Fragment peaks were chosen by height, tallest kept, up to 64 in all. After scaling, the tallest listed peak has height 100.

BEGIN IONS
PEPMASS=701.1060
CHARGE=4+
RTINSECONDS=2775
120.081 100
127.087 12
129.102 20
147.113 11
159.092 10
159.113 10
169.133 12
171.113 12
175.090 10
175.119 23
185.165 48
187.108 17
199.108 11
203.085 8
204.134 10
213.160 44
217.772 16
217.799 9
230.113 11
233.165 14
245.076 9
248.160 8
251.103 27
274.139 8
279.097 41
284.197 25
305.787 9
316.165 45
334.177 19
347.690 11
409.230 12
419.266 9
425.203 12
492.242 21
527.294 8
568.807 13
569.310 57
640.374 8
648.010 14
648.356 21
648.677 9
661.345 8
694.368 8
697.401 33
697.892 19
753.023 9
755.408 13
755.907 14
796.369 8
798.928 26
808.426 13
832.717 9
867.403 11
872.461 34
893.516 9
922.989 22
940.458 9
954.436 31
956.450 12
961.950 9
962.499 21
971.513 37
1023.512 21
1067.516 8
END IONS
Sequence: VLAMGEDGSPTFSDVLIFLDREPHR (confidence 0.99)
Mods: none | Elemental formula: C124H193N33O39S | Monoisotopic mass: 2800.3854 Da | Error: +3.4 ppm | Matched intensity: 46% | Bonds covered: 12 of 24 | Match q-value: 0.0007 | From protein: Indian hedgehog protein (IHH, Q14623) | Position in protein: 229-253 | Taxon: Homo sapiens | Neutral mass: 2800.395 Da
Peaks accounted for:
F immonium 120.081
int(PT-CO) 171.113
int(AM-CO) 175.090
y1 175.119
a2 185.165
int(PT) 199.108
int(AM) 203.085
b2 213.160
int(ED) 245.076
b3 284.197
y5++ 347.690
y3 409.230
y16+++ 648.010
y10++ 648.356
y5 694.368
y11++ 697.892
y12++ 755.408
y12++ M+1 755.907
y13++ 798.928
y14++ 872.461
y15++ 922.989
y16-H2O++ 962.499
y16++ 971.513

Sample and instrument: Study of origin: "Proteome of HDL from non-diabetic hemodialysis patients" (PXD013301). The sample is from Homo sapiens. Sample details: material: HDL from plasma; clinical group: healthy control (potential kidney donor). Proteolysis: trypsin. Which instrument? Q Exactive.